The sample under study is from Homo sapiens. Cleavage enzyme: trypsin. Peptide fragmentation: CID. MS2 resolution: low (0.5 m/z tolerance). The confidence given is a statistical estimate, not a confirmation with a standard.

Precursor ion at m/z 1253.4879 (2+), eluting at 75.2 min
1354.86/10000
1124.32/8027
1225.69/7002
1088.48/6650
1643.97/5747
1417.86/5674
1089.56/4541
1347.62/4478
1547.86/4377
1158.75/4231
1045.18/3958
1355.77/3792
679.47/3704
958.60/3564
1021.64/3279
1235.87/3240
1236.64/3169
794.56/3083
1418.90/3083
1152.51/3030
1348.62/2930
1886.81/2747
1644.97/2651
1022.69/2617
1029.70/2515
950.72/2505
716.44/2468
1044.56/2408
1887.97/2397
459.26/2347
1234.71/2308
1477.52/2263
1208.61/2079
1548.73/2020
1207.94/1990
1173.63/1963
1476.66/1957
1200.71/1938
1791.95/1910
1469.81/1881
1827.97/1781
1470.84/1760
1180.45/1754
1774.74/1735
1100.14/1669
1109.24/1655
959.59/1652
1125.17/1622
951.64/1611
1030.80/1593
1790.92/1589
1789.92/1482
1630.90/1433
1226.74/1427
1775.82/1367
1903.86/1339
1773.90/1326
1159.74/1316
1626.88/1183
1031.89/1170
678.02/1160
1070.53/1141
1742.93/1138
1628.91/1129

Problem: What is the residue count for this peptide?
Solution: 21 residues long.

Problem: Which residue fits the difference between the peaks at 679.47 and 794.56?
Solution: Peak-to-peak difference 115.09; matches aspartate (D), residue mass 115.03.

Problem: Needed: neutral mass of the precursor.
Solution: It is 2504.961 Da, since (m/z − 1.00728) × 2 gives that value.

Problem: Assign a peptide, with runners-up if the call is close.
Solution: C(cam)EEGQC(cam)VC(pam)DEGFAGVDC(cam)SEKR - 90%

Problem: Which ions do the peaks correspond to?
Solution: 459.26: b4-NH3, 678.02: y12^2+, 679.47: y5, 794.56: y6, 950.72: y8, 951.64: y8 isotope, 1021.64: y9, 1022.69: y9 isotope, 1044.56: y18^2+, 1100.14: y19-H2O^2+, 1109.24: y19^2+, 1152.51: b9, 1173.63: y20^2+, 1208.61: y11-NH3, 1225.69: y11, 1226.74: y11 isotope, 1354.86: y12, 1355.77: y12 isotope, 1469.81: y13, 1470.84: y13 isotope, 1626.88: y14-NH3, 1643.97: y14, 1644.97: y14 isotope, 1742.93: y15